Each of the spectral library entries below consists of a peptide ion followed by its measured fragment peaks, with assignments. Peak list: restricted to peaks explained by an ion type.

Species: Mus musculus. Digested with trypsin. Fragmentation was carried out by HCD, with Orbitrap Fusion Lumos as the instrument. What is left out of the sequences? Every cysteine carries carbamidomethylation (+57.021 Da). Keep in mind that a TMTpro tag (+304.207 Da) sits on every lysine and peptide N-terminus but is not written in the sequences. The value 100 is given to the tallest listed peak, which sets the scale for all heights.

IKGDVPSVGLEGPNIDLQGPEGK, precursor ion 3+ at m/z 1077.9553
305.21	20 <tag ion>;
451.32	54 <y1>;
508.34	48 <y2>;
511.83	47 <b4^2>;
561.36	38 <b5^2>;
653.40	42 <b7^2>;
731.45	53 <b9^2>;
734.44	51 <y4>;
791.46	100 <y5>;
919.51	29 <y6>;
986.57	29 <b14^2>;
1022.65	70 <b4>;
1032.59	27 <y7>;
1121.72	40 <b5>
Match confidence: near certain